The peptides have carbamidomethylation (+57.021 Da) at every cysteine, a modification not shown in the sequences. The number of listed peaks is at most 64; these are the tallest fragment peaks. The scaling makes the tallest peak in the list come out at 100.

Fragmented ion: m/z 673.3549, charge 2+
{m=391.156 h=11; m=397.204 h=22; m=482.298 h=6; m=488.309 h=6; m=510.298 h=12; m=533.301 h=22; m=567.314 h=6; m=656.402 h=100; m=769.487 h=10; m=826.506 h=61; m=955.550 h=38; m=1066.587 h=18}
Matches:
- FDQEGLPADLIK, probability 0.90
Calculated mass: 1344.6925 Da
Backbone bonds with an ion: 5 of 11
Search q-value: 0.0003
Observed mass: 1344.695 Da
Stretches of unproven order: F1-Q3, P7-A8, D9-K12
Annotated peaks: 488.31 is y4; 510.30 is internal-PADLI; 533.30 is y10-18(2+); 656.40 is y6; 769.49 is y7; 826.51 is y8; 955.55 is y9; 1066.59 is y10-17

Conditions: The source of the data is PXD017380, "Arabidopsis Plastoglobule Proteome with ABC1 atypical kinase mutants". Sample organism: Arabidopsis thaliana. The sample: strain: Col-0; time: 2.5 weeks growth; medium: soil, 16 hour photoperiod. Protein digestion was performed with trypsin. Instrument used: Q Exactive.